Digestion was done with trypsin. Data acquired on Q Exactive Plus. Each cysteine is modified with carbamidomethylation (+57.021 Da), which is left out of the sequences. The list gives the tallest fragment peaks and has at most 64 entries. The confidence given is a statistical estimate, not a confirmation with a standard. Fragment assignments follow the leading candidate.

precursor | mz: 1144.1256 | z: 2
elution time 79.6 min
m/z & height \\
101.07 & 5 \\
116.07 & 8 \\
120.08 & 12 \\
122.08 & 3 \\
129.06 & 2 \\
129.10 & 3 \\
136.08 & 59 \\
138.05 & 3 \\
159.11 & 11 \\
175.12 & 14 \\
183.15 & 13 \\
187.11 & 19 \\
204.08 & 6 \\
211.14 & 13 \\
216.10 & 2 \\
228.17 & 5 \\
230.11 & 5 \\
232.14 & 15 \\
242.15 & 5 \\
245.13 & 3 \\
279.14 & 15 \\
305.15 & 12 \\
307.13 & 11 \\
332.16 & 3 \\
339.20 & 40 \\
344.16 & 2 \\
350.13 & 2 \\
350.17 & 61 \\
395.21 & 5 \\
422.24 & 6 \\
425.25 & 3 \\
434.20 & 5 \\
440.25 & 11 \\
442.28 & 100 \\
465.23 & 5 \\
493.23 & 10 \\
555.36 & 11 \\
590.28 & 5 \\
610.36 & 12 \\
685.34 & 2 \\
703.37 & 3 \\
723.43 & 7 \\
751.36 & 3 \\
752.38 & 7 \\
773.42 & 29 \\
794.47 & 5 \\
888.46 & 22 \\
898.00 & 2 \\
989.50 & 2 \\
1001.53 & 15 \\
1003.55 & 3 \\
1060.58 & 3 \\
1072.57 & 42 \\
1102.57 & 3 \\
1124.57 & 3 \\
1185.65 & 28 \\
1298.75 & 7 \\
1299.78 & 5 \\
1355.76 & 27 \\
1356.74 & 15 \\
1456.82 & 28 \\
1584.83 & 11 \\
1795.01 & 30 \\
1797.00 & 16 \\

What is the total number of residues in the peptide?
It contains 21 residues.

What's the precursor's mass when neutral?
Evaluating 2 × (m/z − 1.00728) gives 2286.237 Da.

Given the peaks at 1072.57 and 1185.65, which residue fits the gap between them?
Observed 113.08, residue mass 113.08, matched to leucine or isoleucine (L/I).

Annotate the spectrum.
{"175.12": "y1+ +R", "232.14": "y2+ +G", "442.28": "y4+ +PI", "555.36": "y5+ +I", "773.42": "y7+ +SM", "888.46": "y8+ +D", "1001.53": "y9+ +I", "1072.57": "y10+ +A", "1185.65": "y11+ +I", "1298.75": "y12+ +L", "1355.76": "y13+ +G", "1456.82": "y14+ +T", "1795.01": "y17+ +PLQ", "898.00": "y17++", "187.11": "b2+ +SV", "350.17": "b3+ +Y", "493.23": "b4+ +E(me)", "590.28": "b5+ +P", "703.37": "b6+ +L", "989.50": "b9+ +QTG", "1102.57": "b10+ +L", "425.25": "y4-NH3+", "332.16": "b3-H2O+", "1584.83": "b15-NH3+", "159.11": "a2+", "183.15": "PL-CO internal", "211.14": "PL internal", "230.11": "QT internal", "242.15": "LQ internal", "245.13": "MI internal", "279.14": "YE(me)-CO internal", "307.13": "YE(me) internal", "339.20": "PLQ internal", "440.25": "PLQT internal", "610.36": "PLQTGL internal", "101.07": "Q immonium", "136.08": "Y immonium"}

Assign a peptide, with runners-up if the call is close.
1) SVYE(me)PLQTGLIAIDSMIPIGR (prob. 90%)

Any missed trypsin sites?
No missed sites.

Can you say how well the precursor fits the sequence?
Computed m/z 1144.1220, giving +3.2 ppm error.

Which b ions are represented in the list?
b2, b3, b4, b5, b6, b9 and b10.

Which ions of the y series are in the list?
y1, y2, y4, y5, y7, y8, y9, y10, y11, y12, y13, y14 and y17.